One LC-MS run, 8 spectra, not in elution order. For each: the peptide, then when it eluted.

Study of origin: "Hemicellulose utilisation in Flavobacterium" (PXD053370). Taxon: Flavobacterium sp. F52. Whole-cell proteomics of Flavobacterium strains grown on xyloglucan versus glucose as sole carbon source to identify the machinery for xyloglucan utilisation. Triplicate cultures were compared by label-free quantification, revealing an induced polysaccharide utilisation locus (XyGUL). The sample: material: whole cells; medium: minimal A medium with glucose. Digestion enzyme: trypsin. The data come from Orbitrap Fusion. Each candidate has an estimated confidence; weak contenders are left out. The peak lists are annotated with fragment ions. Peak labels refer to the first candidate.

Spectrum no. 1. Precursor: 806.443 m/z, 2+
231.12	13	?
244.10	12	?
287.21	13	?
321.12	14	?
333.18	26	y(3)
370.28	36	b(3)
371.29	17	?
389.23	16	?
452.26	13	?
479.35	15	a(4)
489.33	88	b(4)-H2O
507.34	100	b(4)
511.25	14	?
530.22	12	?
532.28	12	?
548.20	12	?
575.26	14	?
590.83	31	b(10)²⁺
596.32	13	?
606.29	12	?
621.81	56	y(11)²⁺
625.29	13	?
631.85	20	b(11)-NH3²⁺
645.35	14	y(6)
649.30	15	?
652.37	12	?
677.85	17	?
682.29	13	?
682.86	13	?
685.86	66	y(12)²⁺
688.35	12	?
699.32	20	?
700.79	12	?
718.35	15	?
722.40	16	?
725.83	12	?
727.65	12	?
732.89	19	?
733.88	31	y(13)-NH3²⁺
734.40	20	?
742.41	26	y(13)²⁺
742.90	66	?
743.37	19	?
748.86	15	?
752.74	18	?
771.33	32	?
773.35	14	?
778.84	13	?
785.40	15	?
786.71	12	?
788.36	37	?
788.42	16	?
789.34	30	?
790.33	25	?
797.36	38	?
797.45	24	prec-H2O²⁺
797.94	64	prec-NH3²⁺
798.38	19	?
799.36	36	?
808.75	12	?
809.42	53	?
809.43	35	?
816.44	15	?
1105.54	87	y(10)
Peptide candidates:
1. KIKHPSEFVNVGEK, probability 99%
Recorded at 15.0 min

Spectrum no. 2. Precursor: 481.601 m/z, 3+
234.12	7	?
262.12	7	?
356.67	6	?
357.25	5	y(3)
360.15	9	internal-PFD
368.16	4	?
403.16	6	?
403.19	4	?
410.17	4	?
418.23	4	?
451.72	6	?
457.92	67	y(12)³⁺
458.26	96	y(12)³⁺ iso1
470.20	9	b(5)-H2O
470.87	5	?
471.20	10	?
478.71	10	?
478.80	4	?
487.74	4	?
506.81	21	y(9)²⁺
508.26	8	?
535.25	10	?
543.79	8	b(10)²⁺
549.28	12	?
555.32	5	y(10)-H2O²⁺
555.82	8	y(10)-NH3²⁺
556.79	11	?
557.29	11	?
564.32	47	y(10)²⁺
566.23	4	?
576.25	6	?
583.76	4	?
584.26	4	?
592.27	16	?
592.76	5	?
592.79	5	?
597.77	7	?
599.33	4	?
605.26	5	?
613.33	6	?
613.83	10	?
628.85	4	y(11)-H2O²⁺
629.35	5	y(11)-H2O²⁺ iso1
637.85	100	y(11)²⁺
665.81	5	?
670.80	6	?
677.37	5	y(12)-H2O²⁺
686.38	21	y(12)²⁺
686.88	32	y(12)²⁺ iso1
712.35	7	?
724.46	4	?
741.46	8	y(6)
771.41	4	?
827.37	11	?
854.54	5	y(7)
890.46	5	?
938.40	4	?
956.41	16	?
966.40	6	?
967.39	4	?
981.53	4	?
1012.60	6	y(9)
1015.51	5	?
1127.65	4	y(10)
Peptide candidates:
1. APFDGTIDRIPLK, probability 99%
Recorded at 33.0 min

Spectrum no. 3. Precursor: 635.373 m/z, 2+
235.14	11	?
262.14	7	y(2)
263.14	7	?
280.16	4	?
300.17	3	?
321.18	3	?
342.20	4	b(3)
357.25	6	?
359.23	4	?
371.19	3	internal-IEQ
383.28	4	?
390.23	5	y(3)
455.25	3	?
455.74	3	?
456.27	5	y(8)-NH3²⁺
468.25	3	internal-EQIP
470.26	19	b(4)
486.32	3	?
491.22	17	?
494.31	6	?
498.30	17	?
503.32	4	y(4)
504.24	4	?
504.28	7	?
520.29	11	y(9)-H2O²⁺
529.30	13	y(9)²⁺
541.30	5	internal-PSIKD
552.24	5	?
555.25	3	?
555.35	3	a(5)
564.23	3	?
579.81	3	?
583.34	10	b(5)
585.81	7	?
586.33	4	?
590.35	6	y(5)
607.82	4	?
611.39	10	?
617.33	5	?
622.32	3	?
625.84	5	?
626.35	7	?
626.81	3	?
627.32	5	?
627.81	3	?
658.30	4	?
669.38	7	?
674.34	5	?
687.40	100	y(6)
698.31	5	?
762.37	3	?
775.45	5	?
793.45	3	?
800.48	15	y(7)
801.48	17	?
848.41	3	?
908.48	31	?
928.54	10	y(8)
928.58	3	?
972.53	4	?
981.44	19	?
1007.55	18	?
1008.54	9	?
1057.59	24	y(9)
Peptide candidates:
1. VIEQIPSIKDK, probability 99%
Likely co-fragmented peptide: RLLDIYSSSSK, 2+, precursor 634.84. Ions: y(3) 321.18, b(3) 383.28, b(4) 498.30, b(5) 611.39, y(6) 658.30
Recorded at 22.9 min

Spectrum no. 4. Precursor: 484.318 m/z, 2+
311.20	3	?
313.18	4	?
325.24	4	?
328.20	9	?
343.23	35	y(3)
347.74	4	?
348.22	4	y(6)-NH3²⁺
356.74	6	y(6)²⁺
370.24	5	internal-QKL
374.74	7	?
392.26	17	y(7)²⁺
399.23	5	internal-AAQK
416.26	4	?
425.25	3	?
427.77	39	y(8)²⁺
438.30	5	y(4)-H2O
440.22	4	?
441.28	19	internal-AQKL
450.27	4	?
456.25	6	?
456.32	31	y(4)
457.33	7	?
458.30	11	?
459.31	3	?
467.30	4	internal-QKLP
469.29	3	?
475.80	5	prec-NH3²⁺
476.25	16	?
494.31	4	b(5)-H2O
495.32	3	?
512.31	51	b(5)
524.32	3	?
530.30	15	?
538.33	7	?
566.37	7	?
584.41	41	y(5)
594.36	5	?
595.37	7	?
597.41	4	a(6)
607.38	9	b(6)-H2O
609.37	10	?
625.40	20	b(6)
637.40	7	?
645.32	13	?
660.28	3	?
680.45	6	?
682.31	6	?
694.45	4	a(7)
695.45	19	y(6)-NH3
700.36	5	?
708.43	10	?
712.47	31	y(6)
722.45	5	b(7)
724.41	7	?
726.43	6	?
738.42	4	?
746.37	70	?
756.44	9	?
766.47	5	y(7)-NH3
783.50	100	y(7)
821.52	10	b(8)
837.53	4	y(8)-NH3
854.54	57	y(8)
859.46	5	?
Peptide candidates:
1. LAAQKLPVK, probability 99%
Recorded at 15.3 min

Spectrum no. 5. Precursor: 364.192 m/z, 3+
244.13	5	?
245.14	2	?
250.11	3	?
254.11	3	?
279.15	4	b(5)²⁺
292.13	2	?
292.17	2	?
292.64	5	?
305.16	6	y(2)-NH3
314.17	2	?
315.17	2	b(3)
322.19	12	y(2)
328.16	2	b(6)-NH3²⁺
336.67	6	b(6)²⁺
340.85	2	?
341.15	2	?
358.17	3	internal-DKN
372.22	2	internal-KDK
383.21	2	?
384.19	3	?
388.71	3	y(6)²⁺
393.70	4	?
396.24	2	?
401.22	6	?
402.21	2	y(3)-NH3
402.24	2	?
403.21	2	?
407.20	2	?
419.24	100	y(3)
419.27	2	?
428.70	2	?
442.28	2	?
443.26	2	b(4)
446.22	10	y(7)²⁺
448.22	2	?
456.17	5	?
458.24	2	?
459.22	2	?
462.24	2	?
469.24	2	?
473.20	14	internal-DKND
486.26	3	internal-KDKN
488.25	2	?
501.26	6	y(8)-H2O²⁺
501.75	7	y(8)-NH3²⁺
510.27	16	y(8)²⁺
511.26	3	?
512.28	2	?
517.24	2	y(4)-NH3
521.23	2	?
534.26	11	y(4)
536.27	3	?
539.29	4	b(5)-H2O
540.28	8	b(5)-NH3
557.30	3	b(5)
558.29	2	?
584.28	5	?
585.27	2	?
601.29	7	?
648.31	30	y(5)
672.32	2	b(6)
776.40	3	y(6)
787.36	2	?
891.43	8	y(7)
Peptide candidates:
1. AKDKNDPFR, probability 99%
Recorded at 11.2 min

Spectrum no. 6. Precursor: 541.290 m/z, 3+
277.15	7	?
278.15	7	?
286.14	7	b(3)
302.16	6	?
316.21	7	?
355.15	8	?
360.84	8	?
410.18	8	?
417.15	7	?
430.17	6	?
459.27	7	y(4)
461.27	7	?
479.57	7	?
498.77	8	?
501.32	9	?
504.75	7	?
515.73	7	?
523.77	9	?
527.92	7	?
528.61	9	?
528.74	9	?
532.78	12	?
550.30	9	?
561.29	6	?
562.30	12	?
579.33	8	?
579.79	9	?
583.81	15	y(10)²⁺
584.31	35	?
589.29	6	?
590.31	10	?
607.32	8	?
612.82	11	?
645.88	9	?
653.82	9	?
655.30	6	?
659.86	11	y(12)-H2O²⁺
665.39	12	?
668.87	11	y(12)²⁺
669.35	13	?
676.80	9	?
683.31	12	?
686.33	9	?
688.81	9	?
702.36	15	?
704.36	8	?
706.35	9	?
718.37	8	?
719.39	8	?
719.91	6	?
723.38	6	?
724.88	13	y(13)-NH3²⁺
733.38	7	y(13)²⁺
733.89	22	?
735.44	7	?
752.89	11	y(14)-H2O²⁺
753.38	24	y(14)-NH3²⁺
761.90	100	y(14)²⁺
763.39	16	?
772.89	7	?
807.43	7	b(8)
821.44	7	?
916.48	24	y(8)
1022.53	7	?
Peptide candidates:
1. VGEGIHLTLNENAVR, probability 99%
Recorded at 30.1 min

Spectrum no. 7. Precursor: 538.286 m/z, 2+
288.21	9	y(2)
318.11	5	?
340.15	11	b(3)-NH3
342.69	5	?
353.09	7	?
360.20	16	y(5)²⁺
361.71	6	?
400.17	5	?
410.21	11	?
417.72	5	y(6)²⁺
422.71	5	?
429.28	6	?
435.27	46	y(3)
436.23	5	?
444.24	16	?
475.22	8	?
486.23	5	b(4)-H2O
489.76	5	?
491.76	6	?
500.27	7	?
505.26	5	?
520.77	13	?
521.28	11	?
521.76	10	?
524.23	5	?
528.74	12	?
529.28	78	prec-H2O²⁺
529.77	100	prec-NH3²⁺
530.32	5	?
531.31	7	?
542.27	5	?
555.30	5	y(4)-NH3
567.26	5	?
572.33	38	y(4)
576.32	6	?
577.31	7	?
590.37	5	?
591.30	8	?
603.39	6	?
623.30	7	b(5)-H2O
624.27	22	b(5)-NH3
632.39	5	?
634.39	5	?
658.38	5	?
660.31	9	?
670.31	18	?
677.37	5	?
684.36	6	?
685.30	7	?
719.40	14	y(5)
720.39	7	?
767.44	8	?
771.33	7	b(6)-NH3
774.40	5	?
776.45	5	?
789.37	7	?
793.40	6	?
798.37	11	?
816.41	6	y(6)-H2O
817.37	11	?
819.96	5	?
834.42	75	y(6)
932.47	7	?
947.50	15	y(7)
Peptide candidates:
1. QLDFHFLR, probability 99%
Recorded at 35.3 min

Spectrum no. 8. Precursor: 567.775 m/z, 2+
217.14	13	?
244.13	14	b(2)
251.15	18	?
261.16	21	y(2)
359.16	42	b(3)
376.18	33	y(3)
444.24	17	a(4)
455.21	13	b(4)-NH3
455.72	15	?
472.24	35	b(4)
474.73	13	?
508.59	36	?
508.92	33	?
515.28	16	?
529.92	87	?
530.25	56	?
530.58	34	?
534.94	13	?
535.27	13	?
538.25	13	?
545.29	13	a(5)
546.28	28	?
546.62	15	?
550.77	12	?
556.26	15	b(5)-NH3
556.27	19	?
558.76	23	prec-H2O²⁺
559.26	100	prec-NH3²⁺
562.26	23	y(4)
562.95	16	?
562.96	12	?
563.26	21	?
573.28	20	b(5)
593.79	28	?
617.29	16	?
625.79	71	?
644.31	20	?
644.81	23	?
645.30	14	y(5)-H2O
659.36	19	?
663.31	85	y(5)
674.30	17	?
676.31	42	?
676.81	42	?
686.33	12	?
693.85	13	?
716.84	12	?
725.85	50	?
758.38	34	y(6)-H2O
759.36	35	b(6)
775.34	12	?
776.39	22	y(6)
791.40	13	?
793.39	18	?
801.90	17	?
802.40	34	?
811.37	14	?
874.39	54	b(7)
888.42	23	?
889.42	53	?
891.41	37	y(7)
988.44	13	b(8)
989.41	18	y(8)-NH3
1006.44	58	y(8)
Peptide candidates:
1. KDDLTWDNK, probability 99%
Recorded at 16.4 min